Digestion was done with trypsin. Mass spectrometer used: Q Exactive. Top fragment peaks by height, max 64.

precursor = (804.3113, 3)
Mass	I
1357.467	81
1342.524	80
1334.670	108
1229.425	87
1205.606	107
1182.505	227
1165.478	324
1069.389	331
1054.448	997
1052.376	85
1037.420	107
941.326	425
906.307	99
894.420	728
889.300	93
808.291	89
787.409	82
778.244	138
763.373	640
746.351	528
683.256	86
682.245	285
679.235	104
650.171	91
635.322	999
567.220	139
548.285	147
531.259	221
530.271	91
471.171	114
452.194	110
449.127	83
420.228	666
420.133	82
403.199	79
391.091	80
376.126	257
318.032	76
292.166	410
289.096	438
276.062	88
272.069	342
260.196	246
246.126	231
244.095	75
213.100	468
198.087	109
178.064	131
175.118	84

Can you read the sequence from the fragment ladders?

Precursor (3+) at m/z 804.3113: neutral mass 2409.912 Da.

y ions, from the C-terminus, starting at water plus a proton (19.018):
y2 260.196: +241.178 = a mass that would fit K + L/I
y3 420.228: +160.032 = C(+57.02)
y4 548.285: +128.057 = Q
y5 635.322: +87.037 = S
y6 763.373: +128.051 = Q
y7 894.420: +131.047 = M
y8 1054.448: +160.028 = C(+57.02)
y9 1182.505: +128.057 = Q
y10 1342.524: +160.019 = C(+57.02)
From the final y ion to the full peptide (MH+): 1068.40 = a gap of unknown composition

b series, N-terminal residue first, counted from a proton (1.007):
b2 292.166: +291.159 = a mass that would fit K + Y
b3 452.194: +160.028 = C(+57.02)
b4 567.220: +115.026 = D
b5 682.245: +115.025 = D
b ion 941.326: +259.081 = a mass that would fit C(+57.02) + V, or M + Q
b ion 1069.389: +128.063 = Q
b ion 1229.425: +160.036 = C(+57.02)
b ion 1357.467: +128.042 = Q

Reading, N- to C-terminus: <291.159>C[Carbamidomethyl]DD<259.081>QC[Carbamidomethyl]QC[Carbamidomethyl]MQSQC[Carbamidomethyl]<241.178> (unresolved stretches are given as masses).

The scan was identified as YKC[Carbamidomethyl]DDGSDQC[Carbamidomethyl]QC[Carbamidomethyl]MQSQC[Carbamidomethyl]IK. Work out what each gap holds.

YK weighs 291.158, for the gap of 291.159.
GSD weighs 259.080, for the gap of 259.081.
IK weighs 241.179, for the gap of 241.178.
The whole peptide comes to 2409.912 Da, against 2409.912 measured.

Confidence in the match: 99%
What each peak is: 260.196 = y2, 420.228 = y3, 548.285 = y4, 635.322 = y5, 763.373 = y6, 894.420 = y7, 1054.448 = y8, 1182.505 = y9, 1342.524 = y10, 292.166 = b2, 452.194 = b3, 567.220 = b4, 682.245 = b5, 941.326 = b8, 471.171 = b8^2+, 1069.389 = b9, 1229.425 = b10, 1357.467 = b11, 679.235 = b11^2+, 403.199 = y3-17, 530.271 = y4-18, 531.259 = y4-17, 746.351 = y6-17, 1037.420 = y8-17, 1165.478 = y9-17, 808.291 = b7-18, 1052.376 = b9-17, 244.095 = int DQ, 276.062 = int C[Carbamidomethyl]D, 289.096 = int QC[Carbamidomethyl], 376.126 = int SQC[Carbamidomethyl], 391.091 = int C[Carbamidomethyl]DD, 449.127 = int C[Carbamidomethyl]QC[Carbamidomethyl]